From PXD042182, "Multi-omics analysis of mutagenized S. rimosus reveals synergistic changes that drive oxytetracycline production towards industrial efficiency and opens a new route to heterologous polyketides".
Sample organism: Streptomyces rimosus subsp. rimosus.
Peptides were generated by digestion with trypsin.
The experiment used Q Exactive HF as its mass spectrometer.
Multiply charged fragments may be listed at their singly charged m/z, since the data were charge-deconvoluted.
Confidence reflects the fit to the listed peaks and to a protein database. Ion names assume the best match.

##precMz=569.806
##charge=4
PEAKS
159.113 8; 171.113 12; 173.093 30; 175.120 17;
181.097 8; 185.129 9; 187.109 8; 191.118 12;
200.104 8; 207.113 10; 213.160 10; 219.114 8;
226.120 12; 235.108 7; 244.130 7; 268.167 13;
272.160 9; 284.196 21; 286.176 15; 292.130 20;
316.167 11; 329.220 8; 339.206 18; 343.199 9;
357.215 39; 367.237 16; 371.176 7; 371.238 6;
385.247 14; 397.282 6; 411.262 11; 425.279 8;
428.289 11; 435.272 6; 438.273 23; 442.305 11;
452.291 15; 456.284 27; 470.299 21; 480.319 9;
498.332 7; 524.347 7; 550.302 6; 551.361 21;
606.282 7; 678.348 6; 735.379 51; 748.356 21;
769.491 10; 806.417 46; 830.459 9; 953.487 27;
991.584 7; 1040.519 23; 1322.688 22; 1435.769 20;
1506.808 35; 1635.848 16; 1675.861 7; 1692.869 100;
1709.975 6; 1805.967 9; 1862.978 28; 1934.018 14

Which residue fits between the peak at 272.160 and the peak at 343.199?
The gap is 71.039, which matches alanine (A), residue mass 71.037.

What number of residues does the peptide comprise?
A total of 22 residues.

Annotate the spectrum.
175.120 -> y1; 371.238 -> y3; 991.584 -> y8; 1322.688 -> y11; 1435.769 -> y12; 1506.808 -> y13; 1635.848 -> y14; 1692.869 -> y15; 1805.967 -> y16; 1862.978 -> y17; 1934.018 -> y18; 173.093 -> b2; 272.160 -> b3; 343.199 -> b4; 953.487 -> b19^2; 200.104 -> AAG internal

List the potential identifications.
- TAVAAGLGEALSEDRDVLHPVR | 0.99

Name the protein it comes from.
Sporulation initiation inhibitor protein Soj (soj3, A0ABY3ZH85), residues 128 to 149.